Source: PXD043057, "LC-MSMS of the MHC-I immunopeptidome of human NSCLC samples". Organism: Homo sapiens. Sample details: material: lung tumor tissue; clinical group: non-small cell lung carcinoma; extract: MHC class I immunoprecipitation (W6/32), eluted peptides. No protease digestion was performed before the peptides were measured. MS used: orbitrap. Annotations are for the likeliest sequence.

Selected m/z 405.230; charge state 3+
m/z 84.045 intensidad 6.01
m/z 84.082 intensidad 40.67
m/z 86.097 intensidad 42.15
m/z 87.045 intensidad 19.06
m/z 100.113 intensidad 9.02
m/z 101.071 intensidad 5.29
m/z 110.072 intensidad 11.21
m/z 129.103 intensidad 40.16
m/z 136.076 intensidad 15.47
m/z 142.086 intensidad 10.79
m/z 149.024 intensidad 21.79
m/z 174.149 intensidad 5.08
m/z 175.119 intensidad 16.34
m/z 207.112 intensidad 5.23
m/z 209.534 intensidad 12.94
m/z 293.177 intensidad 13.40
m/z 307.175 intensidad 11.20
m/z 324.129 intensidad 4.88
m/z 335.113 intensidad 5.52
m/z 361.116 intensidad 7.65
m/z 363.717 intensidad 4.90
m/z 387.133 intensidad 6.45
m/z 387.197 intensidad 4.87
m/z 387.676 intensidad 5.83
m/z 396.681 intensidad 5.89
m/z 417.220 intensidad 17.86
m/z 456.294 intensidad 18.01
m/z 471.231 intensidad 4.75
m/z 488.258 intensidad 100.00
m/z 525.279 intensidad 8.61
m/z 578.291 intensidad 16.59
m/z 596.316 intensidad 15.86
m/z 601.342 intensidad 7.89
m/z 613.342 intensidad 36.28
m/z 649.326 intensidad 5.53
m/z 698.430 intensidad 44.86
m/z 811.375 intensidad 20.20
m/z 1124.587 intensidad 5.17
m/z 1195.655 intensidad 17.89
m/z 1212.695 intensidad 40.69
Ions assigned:
ion	m/z
y1+	175.119
y3+	417.220
y4+	488.258
y5+	601.342
b5+	613.342
b5++	307.175
b6++	363.717
y4-NH3+	471.231
b4-NH3+	525.279
b5-NH3+	596.316
imm. E-H2O	84.045
imm. K-NH3	84.082
imm. L/I	86.097
imm. Q	101.071
Best match: KRQEAIAQNR (prob. 90%)
Modifications: none
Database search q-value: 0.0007
Source protein: Pre-mRNA-processing-splicing factor 8 (PRPF8, Q6P2Q9)
Residues: 1392-1401
Protein's organism: Homo sapiens
Residues the ladder does not order: K1-A5, Q8-N9